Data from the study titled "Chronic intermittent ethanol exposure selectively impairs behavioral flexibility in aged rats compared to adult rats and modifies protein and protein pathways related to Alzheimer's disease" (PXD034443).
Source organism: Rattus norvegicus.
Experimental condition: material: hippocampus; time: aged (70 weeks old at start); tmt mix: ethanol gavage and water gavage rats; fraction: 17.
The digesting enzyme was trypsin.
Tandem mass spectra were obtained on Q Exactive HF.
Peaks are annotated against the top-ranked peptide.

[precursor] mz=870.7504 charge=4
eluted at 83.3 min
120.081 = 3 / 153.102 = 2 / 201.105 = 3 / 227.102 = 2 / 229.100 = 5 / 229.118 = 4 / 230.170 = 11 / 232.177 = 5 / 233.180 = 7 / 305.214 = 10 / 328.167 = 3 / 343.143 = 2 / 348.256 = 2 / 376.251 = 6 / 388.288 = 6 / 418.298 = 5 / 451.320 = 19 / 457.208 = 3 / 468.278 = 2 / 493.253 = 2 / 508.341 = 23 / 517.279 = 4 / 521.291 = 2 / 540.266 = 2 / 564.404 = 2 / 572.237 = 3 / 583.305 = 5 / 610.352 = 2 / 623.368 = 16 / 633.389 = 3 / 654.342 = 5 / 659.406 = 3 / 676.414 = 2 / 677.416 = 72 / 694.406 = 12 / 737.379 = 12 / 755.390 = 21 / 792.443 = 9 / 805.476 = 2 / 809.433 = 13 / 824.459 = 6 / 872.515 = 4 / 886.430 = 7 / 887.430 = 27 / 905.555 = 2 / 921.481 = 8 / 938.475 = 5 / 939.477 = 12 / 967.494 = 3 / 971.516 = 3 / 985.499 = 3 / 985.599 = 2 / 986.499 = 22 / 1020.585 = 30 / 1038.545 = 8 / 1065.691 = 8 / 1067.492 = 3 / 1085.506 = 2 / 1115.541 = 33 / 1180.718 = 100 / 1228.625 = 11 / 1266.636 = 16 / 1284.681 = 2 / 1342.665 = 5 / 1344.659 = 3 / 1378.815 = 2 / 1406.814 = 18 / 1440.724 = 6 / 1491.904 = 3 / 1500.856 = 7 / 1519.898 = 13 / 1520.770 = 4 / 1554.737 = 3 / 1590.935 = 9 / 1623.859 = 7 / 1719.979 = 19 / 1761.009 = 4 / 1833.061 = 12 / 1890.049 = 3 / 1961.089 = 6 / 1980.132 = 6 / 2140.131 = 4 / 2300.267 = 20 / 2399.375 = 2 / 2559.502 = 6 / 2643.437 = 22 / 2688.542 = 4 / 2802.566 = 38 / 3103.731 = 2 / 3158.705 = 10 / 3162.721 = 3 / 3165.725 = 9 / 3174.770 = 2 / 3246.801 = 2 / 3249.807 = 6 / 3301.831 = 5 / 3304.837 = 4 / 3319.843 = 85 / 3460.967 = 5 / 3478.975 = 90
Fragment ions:
y1: 451.32
y3: 677.42
y4: 792.44
y5: 921.48
y7: 1500.86
y8++: 824.46
y9: 1761.01
y10: 1890.05
y11: 1961.09
y14: 2300.27
b1: 376.25
b4: 633.39
b5: 1065.69
b6: 1180.72
b8: 1406.81
b9: 1519.90
b10: 1590.94
b11: 1719.98
b12: 1833.06
b13: 1980.13
b15: 2559.50
b16: 2688.54
y3-H2O: 659.41
a1: 348.26
a8: 1378.82
a9: 1491.90
internal PEIAE: 540.27
immonium F: 120.08
cleaved tag: 305.21
Leading candidate: (tmtpro)-AGSLK(tmtpro)DPEIAELFFK(tmtpro)EDPEK(tmtpro), 0.99
PTMs: a TMTpro tag on the N-terminus, a TMTpro tag on K5, a TMTpro tag on K15 and a TMTpro tag on K20
Monoisotopic mass: 3478.9706 Da
Intensity explained: 35%
Bonds covered: 14 of 19
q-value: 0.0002
Source protein: Serine/threonine-protein kinase TAO1 (Taok1, O88664)
Position in protein: 7-26
Taxon: Rattus norvegicus
Order not fixed by the main ion series: G2-L4, P7-E8, F14-K15, P18-E19
Probable co-eluting peptide: (tmtpro)-YDATMVEINPMVEDADGK(tmtpro)/3 at m/z 869.44, with y2 508.34, b2 583.31, y3 623.37, b3 654.34, y4 694.41, b4 755.39, y5 809.43, b5 886.43, y6 938.48, b6 985.50